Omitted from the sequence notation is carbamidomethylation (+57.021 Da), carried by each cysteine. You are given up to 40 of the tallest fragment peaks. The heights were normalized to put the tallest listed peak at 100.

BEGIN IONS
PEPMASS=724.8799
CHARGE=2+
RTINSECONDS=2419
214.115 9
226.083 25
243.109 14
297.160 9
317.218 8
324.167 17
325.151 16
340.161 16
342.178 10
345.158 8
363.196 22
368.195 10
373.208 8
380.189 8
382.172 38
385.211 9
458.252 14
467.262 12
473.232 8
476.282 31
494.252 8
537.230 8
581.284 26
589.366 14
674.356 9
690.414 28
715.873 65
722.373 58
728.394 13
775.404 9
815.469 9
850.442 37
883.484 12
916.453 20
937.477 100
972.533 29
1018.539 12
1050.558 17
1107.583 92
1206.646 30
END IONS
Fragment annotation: 363.196 y3 +TSR; 476.282 y4 +L; 589.366 y5 +I; 690.414 y6 +T; 850.442 y7 +C; 937.477 y8 +S; 1050.558 y9 +L; 1107.583 y10 +G; 1206.646 y11 +V; 243.109 b2 +QN; 342.178 b3 +V; 226.083 b2-NH3; 324.167 b3-H2O; 325.151 b3-NH3; 382.172 b4-NH3; 715.873 p-H2O²⁺
Match: QNVGLSCTILTSR 99%
Modified residues: only the fixed ones
Intensity explained: 62%
Bonds covered: 9 of 12
Source protein: Carbon catabolite repressor protein 4 homolog 1 (CCR4-1, Q8W0Z9)
Residues: 200-212
Precursor neutral mass: 1447.745 Da
Residues whose order the peaks leave open: Q1-N2, T11-R13

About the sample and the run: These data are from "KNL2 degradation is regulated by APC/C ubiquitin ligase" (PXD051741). The sample was sourced from Arabidopsis thaliana. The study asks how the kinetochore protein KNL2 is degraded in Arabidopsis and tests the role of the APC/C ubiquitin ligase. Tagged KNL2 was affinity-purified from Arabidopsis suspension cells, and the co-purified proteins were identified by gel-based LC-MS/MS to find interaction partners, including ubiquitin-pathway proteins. Digestion of the proteins employed trypsin. The instrument was maXis.